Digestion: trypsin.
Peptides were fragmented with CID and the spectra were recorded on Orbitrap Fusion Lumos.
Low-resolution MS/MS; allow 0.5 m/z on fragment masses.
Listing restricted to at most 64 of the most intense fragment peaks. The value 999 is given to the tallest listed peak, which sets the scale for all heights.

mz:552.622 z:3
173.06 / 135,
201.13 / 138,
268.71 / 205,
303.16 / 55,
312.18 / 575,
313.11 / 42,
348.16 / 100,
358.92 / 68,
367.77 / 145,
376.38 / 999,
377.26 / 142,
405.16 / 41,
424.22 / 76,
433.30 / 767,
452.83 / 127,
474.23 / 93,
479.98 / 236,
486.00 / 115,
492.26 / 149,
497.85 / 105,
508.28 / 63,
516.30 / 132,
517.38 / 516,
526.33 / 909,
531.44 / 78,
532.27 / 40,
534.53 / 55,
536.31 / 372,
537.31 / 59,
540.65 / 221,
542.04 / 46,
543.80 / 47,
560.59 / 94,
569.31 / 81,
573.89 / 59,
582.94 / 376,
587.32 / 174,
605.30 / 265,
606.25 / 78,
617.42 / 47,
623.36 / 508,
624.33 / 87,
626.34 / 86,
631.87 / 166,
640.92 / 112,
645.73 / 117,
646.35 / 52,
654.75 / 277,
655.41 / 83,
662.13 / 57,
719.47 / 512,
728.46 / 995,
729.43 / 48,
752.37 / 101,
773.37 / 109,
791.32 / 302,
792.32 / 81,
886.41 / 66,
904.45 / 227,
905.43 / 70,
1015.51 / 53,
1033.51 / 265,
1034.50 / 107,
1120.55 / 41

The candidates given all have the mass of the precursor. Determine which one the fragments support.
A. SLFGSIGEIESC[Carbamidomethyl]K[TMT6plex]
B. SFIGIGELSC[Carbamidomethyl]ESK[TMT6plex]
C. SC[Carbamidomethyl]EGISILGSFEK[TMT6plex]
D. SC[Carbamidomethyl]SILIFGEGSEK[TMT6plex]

Best fit: A

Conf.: secure, 99%
Annotation:
ion	m/z
a2	173.06
b2	201.13
y2(2+)	268.71
b6(2+)	303.16
y3(2+)	312.18
b3	348.16
y1	376.38
y1 iso1	377.26
b4	405.16
y5(2+)	433.30
b9(2+)	452.83
b5-H2O	474.23
b5	492.26
y6(2+)	497.85
b10-H2O(2+)	508.28
b10(2+)	517.38
y7(2+)	526.33
y2	536.31
y2 iso1	537.31
y8-H2O(2+)	573.89
y8(2+)	582.94
b6-H2O	587.32
b6	605.30
b6 iso1	606.25
y9-H2O(2+)	617.42
y3	623.36
y3 iso1	624.33
y9(2+)	626.34
b12-H2O(2+)	631.87
b12(2+)	640.92
y10(2+)	654.75
y11-H2O(2+)	719.47
y11(2+)	728.46
y4	752.37
b8-H2O	773.37
b8	791.32
b8 iso1	792.32
b9-H2O	886.41
b9	904.45
b9 iso1	905.43
b10-H2O	1015.51
b10	1033.51
b10 iso1	1034.50
b11	1120.55